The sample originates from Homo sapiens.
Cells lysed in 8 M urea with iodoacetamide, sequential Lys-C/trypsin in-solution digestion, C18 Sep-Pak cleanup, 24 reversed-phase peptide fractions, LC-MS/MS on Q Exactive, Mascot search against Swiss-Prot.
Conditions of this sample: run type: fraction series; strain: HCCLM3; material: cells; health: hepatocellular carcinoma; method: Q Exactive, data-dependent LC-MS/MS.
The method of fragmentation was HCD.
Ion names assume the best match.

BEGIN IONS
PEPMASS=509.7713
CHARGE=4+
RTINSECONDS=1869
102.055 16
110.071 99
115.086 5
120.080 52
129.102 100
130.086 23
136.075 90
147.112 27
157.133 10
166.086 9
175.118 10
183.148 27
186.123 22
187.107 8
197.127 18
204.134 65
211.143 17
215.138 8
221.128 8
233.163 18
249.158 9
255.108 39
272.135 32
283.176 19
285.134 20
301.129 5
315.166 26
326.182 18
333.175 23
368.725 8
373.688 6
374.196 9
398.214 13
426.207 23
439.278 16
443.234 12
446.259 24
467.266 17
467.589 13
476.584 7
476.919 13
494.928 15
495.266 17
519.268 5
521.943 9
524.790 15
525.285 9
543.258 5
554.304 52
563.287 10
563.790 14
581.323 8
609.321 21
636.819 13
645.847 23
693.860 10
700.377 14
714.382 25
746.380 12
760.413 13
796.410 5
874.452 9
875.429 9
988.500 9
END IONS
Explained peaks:
imm(E)	102.055
imm(H)	110.071
imm(F)	120.080
y_1-H2O	129.102
y_1-NH3	130.086
imm(Y)	136.075
y_1	147.112
PL-CO internal	183.148
y_2-H2O	186.123
y_2-NH3	187.107
y_2	204.134
PL internal	211.143
b_2-NH3	255.108
b_2	272.135
PGK internal	283.176
FH internal	285.134
HY internal	301.129
y_3-H2O	315.166
b_6²⁺	326.182
y_3	333.175
y_6²⁺	373.688
a_4	398.214
b_4	426.207
RPGK internal	439.278
y_4	446.259
b_12³⁺	476.584
y_12³⁺	494.928
PLFH internal	495.266
b_9²⁺	524.790
b_5	554.304
y_9²⁺	563.287
b_10²⁺	581.323
y_5	609.321
y_10²⁺	636.819
b_11²⁺	645.847
b_12²⁺	714.382
y_6	746.380
y_15-NH3²⁺	874.452
y_7	875.429
y_8	988.500
Match: DRPGKPLFHLEHYIEGK, near certain
Molecular formula: C94H142N26O25
Mass error: -3.8 ppm
Matched intensity: 81%
Bond coverage: 14 of 16
From protein: Eukaryotic elongation factor 2 kinase (EEF2K, O00418)
Location: 219-235
Taxon: Homo sapiens
Observed mass: 2035.056 Da